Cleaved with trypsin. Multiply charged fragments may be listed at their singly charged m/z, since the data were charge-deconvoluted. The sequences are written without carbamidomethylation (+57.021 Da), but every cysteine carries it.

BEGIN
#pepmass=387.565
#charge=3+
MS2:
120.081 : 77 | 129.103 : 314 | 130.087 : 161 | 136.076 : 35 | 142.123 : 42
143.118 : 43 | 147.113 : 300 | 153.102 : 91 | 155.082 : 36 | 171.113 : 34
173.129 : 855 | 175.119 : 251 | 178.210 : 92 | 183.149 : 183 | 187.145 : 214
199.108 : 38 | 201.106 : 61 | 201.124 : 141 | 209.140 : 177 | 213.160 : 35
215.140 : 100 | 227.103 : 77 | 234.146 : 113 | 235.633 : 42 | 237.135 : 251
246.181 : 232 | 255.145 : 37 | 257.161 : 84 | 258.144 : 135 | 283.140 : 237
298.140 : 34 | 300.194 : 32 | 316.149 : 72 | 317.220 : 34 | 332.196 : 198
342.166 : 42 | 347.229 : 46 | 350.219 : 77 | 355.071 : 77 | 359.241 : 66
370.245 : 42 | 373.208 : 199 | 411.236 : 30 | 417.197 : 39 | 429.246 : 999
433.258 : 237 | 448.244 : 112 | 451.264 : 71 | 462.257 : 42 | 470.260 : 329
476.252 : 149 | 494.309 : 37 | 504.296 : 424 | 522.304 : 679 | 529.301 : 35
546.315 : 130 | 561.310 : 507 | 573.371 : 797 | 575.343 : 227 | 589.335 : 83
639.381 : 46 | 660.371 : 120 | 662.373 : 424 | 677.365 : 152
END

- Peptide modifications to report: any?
  No.

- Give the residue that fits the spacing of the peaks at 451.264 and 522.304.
  The step is 71.040; alanine (A) has residue mass 71.037 and matches it.

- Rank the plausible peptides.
  - HVLTAPLPGQK - 99%

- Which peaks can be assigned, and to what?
  - 129.10: y1-H2O
- 130.09: y1-NH3
- 147.11: y1
- 209.14: a2
- 237.14: b2
- 257.16: y2-H2O
- 258.14: y2-NH3
- 283.14: internal PGQ
- 332.20: y3
- 350.22: b3
- 411.24: y4-H2O
- 429.25: y4
- 433.26: b4-H2O
- 451.26: b4
- 494.31: a5
- 504.30: b5-H2O
- 522.30: b5
- 639.38: y6

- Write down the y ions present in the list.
  y1, y3, y4 and y6.